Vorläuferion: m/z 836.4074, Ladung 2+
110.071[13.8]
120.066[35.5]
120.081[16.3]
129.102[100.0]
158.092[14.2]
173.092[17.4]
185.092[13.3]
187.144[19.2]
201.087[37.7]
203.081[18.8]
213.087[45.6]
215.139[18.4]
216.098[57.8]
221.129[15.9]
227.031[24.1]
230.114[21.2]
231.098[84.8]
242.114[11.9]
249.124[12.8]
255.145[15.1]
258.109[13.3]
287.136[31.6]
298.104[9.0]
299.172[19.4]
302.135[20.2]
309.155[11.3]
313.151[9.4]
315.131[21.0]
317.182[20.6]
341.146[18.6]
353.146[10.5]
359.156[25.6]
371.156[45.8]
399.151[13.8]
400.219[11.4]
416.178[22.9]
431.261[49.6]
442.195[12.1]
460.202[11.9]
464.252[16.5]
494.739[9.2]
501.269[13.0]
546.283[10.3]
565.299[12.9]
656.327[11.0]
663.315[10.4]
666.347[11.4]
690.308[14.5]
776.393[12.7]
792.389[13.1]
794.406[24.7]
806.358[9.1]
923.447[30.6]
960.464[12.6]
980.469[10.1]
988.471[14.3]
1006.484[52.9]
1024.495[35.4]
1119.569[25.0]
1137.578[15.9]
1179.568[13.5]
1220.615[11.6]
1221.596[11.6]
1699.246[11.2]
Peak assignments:
120.066 → y1 +T
317.182 → b3 +SKT
464.252 → b4 +F
565.299 → b5 +T
666.347 → b6 +T
794.406 → b7 +Q
923.447 → b8 +E
1024.495 → b9 +T
1137.578 → b10 +I
231.098 → y2-18
302.135 → y3-18
416.178 → y4-18
299.172 → b3-18
776.393 → b7-18
1119.569 → b10-18
1220.615 → b11-18
1221.596 → b11-17
287.136 → internal TNA
315.131 → internal NAE
341.146 → internal TQE-18
359.156 → internal TQE
400.219 → internal ITNA
460.202 → internal TTQE
120.081 → imm. F
Call: SKTFTTQETITNAET - confident
PTMs: none | Intensity explained: 40% | Species: Homo sapiens

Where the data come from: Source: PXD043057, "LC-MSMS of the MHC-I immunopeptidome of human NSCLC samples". Material from Homo sapiens was analysed. Sample conditions: material: lung tumor tissue; clinical group: non-small cell lung carcinoma; extract: MHC class I immunoprecipitation (W6/32), eluted peptides. Which protease was used? None; the peptides were measured undigested. MS instrument: orbitrap.